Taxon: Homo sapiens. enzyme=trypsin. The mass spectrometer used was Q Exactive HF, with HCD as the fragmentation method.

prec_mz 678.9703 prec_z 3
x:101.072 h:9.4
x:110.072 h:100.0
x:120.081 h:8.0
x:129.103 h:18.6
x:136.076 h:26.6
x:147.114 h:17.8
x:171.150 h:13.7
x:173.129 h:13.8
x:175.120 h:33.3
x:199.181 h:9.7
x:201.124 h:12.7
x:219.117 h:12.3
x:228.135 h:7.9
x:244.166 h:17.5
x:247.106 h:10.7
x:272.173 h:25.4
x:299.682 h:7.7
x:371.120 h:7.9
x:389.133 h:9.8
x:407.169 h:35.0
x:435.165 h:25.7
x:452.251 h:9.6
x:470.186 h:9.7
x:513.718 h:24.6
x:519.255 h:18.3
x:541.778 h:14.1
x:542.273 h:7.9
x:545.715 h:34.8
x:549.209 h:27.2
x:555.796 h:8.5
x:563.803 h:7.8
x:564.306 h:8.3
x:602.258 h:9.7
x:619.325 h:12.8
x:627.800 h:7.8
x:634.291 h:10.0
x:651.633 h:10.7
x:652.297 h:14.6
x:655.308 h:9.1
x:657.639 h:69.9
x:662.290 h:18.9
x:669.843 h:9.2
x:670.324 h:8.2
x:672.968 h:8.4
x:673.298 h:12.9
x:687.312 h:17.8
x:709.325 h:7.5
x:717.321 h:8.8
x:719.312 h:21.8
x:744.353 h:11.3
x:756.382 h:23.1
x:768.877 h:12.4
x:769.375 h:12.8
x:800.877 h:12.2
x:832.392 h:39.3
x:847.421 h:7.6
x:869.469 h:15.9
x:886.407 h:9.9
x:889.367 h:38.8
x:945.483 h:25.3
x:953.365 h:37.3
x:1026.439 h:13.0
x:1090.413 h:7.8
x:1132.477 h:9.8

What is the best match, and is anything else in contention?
{"(-17.03)-QEGHNLGLLHGDM(+15.99)DQSER": "secure, 99%"}

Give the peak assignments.
Q immonium at 101.072, H immonium at 110.072, y1+ at 175.120, int. NL at 228.135, a4+ at 407.169, b4+ at 435.165, y9-CH4SO++ at 513.718, y4+ at 519.255, b10++ at 541.778, y9++ at 545.715, b5+ at 549.209, y10++ at 602.258, b12++ at 627.800, y5+ at 634.291, y12-CH4SO++ at 655.308, precursor-CH4SO+++ at 657.639, b6+ at 662.290, precursor-H2O+++ at 672.968, precursor-NH3+++ at 673.298, y12++ at 687.312, y6-CH4SO+ at 717.321, b7+ at 719.312, y14-CH4SO++ at 768.877, y14-CH4SO++ M+1 at 769.375, y14++ at 800.877, b8+ at 832.392, y8-CH4SO+ at 889.367, b9+ at 945.483, y8+ at 953.365, y9+ at 1090.413

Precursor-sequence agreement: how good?
Computed m/z 678.9693, giving +1.5 ppm error.